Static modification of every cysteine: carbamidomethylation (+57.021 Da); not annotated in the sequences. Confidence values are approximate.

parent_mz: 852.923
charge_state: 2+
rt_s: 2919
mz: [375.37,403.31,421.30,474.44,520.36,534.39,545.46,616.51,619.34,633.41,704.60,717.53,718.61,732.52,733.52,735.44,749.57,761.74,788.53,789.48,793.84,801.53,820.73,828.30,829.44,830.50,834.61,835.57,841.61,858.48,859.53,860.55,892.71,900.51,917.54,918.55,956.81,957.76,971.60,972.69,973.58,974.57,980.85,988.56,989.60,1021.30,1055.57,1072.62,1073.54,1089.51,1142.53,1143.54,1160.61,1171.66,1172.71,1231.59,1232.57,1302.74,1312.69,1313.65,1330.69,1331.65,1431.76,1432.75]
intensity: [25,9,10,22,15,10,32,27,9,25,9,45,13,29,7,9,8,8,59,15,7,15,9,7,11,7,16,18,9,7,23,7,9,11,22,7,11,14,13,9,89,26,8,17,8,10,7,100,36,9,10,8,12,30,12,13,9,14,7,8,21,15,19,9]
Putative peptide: ICEMVVNAATAAVAER (99%)
Formula: C70H121N21O24S2
Calculated monoisotopic mass: 1703.8335 Da
Explained intensity: 80%
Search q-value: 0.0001
Source protein: Glucosamine/galactosamine-6-phosphate isomerase domain-containing protein (CHLRE_08g370650v5, A0A2K3DH97)
Precursor neutral mass: 1703.831 Da
Order not fixed by the main ion series: I1-C2, A14-R16
Peak identities:
375.37 → y3+
403.31 → b3+
474.44 → y4+
534.39 → b4+
545.46 → y5+
616.51 → y6+
633.41 → b5+
717.53 → y7+
718.61 → y7+ iso1
732.52 → b6+
733.52 → b6+ iso1
788.53 → y8+
789.48 → y8+ iso1
829.44 → b7-NH3+
830.50 → b7-NH3+ iso1
859.53 → y9+
860.55 → y9+ iso1
900.51 → b8-NH3+
917.54 → b8+
918.55 → b8+ iso1
971.60 → b9-NH3+
972.69 → b9-NH3+ iso1
973.58 → y10+
974.57 → y10+ iso1
988.56 → b9+
989.60 → b9+ iso1
1055.57 → y11-NH3+
1072.62 → y11+
1073.54 → y11+ iso1
1089.51 → b10+
1160.61 → b11+
1171.66 → y12+
1172.71 → y12+ iso1
1231.59 → b12+
1232.57 → b12+ iso1
1302.74 → y13+
1312.69 → b13-H2O+
1313.65 → b13-NH3+
1330.69 → b13+
1331.65 → b13+ iso1
1431.76 → y14+
1432.75 → y14+ iso1

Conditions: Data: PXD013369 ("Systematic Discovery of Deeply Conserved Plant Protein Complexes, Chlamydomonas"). The sample was sourced from Chlamydomonas reinhardtii. Sample conditions: run type: fraction series; material: whole cells; fraction: 50. Cleavage enzyme: trypsin. MS/MS fragmentation: CID. Fragment masses are of low resolution, good to about 0.5 m/z.